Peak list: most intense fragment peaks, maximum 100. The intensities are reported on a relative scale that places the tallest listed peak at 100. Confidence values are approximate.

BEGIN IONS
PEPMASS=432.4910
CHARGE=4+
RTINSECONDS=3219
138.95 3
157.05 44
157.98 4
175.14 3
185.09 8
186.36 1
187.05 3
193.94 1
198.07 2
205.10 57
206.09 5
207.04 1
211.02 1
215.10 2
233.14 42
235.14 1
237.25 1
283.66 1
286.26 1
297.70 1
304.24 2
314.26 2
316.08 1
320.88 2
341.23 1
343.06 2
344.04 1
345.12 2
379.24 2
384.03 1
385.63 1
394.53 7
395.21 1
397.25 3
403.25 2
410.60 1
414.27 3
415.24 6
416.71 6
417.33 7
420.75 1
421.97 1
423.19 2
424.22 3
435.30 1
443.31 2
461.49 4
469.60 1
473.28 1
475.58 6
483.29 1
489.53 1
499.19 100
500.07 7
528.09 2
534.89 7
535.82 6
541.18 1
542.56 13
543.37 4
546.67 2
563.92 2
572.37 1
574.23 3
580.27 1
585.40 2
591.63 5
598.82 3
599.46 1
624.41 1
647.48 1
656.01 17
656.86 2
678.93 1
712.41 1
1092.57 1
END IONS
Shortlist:
1) TMALELFKPFVM(+15.99)KR (0.99)
Calculated mass: 1725.9310 Da
Mass error: +2.2 ppm
Explained intensity: 68%
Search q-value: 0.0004
Order not fixed by the main ion series: A3-L4, P9-K13
Peak identities: 157.05 y1-H2O, 175.14 y1, 205.10 a2, 215.10 b2-H2O, 233.14 b2, 397.25 y6^2+, 417.33 b4, 461.49 y7^2+, 499.19 y12^3+, 534.89 y8^2+, 542.56 y13^3+, 591.63 y9^2+, 656.01 y10^2+

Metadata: The biological material was derived from Cutibacterium granulosum DSM 20700. Proteolysis was carried out with trypsin. Instrument and fragmentation method: Orbitrap Fusion Lumos, CID. MS2 resolution: low (0.5 m/z tolerance).